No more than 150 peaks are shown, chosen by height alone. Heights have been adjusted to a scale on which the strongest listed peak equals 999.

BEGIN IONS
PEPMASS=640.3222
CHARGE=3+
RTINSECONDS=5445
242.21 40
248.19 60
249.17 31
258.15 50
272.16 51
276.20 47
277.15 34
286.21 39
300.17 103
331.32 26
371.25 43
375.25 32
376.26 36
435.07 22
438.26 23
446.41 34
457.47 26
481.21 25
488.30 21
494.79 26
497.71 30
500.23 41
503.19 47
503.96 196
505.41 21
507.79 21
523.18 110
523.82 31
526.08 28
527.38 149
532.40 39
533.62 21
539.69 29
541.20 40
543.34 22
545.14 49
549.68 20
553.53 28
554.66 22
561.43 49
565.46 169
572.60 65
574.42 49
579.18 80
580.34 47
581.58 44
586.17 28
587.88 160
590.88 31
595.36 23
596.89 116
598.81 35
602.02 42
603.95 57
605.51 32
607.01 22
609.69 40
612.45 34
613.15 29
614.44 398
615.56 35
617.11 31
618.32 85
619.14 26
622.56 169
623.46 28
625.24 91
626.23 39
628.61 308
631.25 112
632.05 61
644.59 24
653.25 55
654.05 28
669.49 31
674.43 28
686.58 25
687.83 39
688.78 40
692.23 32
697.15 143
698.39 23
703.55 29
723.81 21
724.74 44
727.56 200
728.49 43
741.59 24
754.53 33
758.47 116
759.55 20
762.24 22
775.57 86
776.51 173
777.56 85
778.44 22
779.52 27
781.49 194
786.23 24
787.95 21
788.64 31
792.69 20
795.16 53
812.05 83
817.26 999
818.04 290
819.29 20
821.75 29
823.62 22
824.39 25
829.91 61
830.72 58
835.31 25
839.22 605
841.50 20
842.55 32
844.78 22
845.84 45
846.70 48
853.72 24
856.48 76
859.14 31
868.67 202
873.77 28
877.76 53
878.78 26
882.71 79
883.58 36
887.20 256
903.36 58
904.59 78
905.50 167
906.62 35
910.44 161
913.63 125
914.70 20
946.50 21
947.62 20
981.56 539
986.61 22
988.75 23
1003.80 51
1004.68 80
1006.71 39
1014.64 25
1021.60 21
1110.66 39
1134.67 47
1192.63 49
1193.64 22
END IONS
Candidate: HFEESGAFTGEISPVALK
Confidence: very strong, 99%
PTMs: none; Calculated monoisotopic mass: 1917.9472 Da; Error: -1.3 ppm; Share of listed intensity explained: 21%; Bond coverage: 9 of 17; Protein match: Triosephosphate isomerase (tpiA, P27876); Organism: Bacillus subtilis; Observed mass: 1917.945 Da; Order taken from the database: H1-E4, S5-A7, G10-E11, P14-V15, A16-L17
Identified fragments:
331.32  y3
503.96  b9++
527.38  y5
543.34  b4
587.88  b11-H2O++
596.89  b11++
614.44  y6
615.56  y6 13C
697.15  b13++
727.56  y7
728.49  y7 13C
758.47  b7
759.55  b7 13C
887.20  b17++
905.50  b8
906.62  b8 13C
913.63  y9
914.70  y9 13C
1014.64  y10
1192.63  b11
1193.64  b11 13C

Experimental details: Material from Bacillus subtilis subsp. subtilis str. 168 was analysed. The sample: strain: 168 trp+; material: cells; extract: trypsin digest; method: LTQ Orbitrap Elite, CID. The protein sample was treated with trypsin for digestion. Precursor fragmentation: CID. Low-resolution MS/MS; allow 0.5 m/z on fragment masses.